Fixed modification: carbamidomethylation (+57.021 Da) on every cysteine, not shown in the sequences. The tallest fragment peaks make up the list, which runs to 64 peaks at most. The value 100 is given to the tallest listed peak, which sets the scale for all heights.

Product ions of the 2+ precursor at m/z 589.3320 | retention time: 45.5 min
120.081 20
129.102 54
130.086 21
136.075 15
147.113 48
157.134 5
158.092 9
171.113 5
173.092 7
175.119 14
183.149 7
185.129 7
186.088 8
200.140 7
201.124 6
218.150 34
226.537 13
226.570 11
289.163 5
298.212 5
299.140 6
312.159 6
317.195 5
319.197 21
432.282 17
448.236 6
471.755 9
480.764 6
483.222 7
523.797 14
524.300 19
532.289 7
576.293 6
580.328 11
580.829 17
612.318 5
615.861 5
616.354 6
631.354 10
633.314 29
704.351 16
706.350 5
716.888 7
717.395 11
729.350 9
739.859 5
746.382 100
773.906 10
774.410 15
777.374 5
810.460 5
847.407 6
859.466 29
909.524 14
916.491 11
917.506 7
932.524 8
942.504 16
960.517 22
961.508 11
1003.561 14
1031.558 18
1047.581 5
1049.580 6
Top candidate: RVEFVDITAK
Est. probability: 99%
Modified residues: none; Matched intensity: 57%; Bond coverage: 6 of 9; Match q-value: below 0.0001; From protein: Secondary thiamine-phosphate synthase enzyme (Ferpe_0008, H9U9H8); Position in protein: 12-21; Observed mass: 1176.649 Da
Explained peaks:
  147.11 y1
  218.15 y2
  319.20 y3
  432.28 y4
  532.29 b4
  631.35 b5
  746.38 b6
  859.47 b7
  960.52 b8
  480.76 b8^2
  1031.56 b9
  129.10 y1-H2O
  130.09 y1-NH3
  200.14 y2-H2O
  201.12 y2-NH3
  729.35 b6-NH3
  942.50 b8-H2O
  471.76 b8-H2O^2
  932.52 a8
  1003.56 a9
  580.33 p-H2O^2
  173.09 internal TA
  120.08 imm(F)

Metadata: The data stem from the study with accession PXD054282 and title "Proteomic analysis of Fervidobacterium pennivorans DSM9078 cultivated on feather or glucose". The sample originates from Fervidobacterium pennivorans DSM 9078. Conditions of this sample: strain: DSM 9078; genome: CP003260. Protein cleavage by trypsin. Spectra from Orbitrap Exploris 480.